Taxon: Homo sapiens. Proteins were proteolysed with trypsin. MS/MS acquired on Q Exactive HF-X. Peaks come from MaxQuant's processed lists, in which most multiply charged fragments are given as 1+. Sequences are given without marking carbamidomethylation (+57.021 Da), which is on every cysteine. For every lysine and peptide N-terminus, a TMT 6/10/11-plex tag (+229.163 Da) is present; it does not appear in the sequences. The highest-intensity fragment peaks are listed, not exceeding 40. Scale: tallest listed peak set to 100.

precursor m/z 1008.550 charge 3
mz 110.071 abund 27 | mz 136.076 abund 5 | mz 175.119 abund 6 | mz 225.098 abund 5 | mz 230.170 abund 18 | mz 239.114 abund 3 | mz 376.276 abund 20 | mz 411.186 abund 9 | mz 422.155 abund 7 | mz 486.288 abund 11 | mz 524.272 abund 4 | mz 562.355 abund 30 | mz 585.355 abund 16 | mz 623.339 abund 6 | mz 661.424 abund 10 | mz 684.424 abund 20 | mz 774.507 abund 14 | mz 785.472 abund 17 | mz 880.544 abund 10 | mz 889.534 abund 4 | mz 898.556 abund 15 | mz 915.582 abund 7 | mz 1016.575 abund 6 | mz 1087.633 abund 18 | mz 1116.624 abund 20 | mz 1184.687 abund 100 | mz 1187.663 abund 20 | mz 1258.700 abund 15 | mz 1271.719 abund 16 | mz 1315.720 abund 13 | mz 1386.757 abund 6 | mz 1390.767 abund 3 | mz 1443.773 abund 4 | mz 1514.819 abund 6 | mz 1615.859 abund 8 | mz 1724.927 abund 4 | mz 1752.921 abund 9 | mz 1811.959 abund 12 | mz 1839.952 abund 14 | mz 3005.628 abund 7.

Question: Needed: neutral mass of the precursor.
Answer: Evaluating 3 × (m/z − 1.00728) gives 3022.628 Da.

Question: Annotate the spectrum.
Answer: 376.276 y1 +K, 562.355 y2 +W, 661.424 y3 +V, 774.507 y4 +L, 889.534 y5 +D, 1087.633 y7 +PT, 1184.687 y8 +P, 1271.719 y9 +S, 486.288 b3 +AGQ, 585.355 b4 +V, 684.424 b5 +V, 785.472 b6 +T, 898.556 b7 +I, 1116.624 b8 +W(diox), 1187.663 b9 +A, 1258.700 b10 +A, 1315.720 b11 +G, 1386.757 b12 +A, 1443.773 b13 +G, 1514.819 b14 +A, 1615.859 b15 +T, 1752.921 b16 +H, 1839.952 b17 +S, 1390.767 y10-H2O, 880.544 b7-H2O, 1724.927 a16, 1811.959 a17, 225.098 int. HS, 239.114 int. TH, 411.186 int. PPTD, 524.272 int. PPTDL, 623.339 int. PPTDLV, 110.071 immonium H, 230.170 tag ion

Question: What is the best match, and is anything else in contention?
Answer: AGQVVTIW(diox)AAGAGATHSPPTDLVWK
ID confidence: good, 90%

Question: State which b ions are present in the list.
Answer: b3, b4, b5, b6, b7, b8, b9, b10, b11, b12, b13, b14, b15, b16 and b17.

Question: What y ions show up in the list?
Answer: y1, y2, y3, y4, y5, y7, y8 and y9.

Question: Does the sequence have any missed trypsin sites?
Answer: Zero.

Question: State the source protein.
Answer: Prelamin-A/C (LMNA, P02545), residues 491 to 515.